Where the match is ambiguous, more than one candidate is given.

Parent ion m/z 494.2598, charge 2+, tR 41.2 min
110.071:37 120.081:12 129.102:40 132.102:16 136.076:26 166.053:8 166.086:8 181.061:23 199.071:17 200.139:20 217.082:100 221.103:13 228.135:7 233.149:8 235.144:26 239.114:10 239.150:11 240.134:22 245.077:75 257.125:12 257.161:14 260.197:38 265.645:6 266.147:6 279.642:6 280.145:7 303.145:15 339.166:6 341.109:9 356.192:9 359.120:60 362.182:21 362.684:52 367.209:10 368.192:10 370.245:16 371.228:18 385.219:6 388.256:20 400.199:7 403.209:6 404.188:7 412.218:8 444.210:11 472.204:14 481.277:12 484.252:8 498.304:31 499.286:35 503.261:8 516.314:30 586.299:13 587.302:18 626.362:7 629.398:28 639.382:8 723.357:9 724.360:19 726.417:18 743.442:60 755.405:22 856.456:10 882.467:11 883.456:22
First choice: DENIQQKL
Confidence in the match: secure
Explained intensity: 53%
Backbone bonds with an ion: 6 of 7
Protein's organism: Homo sapiens
Fragment annotation: a2+ at 217.082, b2+ at 245.077, y6+ at 743.442, b3+ at 359.120, y2+ at 260.197, y4-NH3+ at 499.286, y4-H2O+ at 498.304, y4+ at 516.314, y5+ at 629.398, NI-CO internal at 200.139, y3+ at 388.256, y6-NH3+ at 726.417, y3-NH3+ at 371.228, y1+ at 132.102, y3-H2O+ at 370.245, b4+ at 472.204, QK internal at 257.161, QQ internal at 257.125, a4+ at 444.210, b3-H2O+ at 341.109, NIQ internal at 356.192, NIQQ internal at 484.252, NI internal at 228.135, QQK internal at 385.219

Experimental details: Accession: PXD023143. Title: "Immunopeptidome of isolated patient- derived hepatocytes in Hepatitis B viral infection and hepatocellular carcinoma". The origin of the sample is Homo sapiens. Conditions of this sample: extract: HLA-I bound peptides (immunoprecipitation). No protease step here; the peptides were measured undigested. Which instrument and fragmentation? Orbitrap Fusion Lumos and HCD.